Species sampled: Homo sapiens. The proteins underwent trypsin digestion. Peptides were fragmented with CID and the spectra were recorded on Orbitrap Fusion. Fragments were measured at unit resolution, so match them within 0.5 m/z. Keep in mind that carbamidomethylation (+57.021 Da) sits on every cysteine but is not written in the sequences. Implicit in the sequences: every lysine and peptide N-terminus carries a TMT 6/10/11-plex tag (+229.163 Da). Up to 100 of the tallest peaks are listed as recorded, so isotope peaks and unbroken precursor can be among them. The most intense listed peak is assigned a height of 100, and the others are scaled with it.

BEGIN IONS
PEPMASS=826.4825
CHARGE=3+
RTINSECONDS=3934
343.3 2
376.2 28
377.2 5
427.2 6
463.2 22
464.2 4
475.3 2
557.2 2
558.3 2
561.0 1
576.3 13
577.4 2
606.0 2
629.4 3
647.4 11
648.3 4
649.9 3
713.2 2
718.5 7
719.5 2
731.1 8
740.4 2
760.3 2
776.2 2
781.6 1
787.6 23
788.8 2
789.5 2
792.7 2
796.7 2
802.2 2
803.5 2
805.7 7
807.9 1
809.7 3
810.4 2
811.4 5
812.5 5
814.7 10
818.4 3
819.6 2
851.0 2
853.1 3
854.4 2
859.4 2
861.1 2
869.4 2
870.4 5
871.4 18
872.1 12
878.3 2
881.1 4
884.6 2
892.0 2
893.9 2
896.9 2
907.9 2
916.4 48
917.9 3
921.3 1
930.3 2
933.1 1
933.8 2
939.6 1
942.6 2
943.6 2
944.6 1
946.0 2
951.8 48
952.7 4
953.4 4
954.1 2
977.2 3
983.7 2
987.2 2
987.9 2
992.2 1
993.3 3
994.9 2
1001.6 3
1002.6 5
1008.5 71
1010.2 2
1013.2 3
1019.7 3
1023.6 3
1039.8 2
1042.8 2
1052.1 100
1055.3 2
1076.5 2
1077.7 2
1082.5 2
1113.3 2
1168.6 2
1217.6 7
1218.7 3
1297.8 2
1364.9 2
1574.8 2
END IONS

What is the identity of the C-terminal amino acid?
K, that is, lysine.

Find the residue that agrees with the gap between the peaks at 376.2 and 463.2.
Between the peaks lies a gap of 87.0, matching serine (S), for which the residue mass is 87.0.

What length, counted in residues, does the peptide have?
19 residues in total.

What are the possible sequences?
LPEAQLSTVEYISVAALSK - confident, 99%

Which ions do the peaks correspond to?
1052.1 (b18++), 1008.5 (b17++), 916.4 (b15++), 951.8 (b16++), 376.2 (y1), 787.6 (b12++), 463.2 (y2), 871.4 (b14-H2O++), 576.3 (y3), 647.4 (y4), 731.1 (b11++), 718.5 (y5), 377.2 (y1 isotope), 464.2 (y2 isotope), 648.3 (y4 isotope), 1019.7 (y17++), 629.4 (y4-H2O), 577.4 (y3 isotope), 942.6 (b16-H2O++), 558.3 (y3-H2O), 719.5 (y5 isotope), 946.0 (y16-H2O++)

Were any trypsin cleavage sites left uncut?
No.

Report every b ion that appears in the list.
b11, b12, b15, b16, b17 and b18.

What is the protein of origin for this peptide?
Solute carrier family 25 member 32 (SLC25A32, Q9H2D1), residues 217 to 235.

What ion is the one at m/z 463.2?
The identity of the m/z 463.2 peak is y2: the last 2 residues (SK), charge 1+.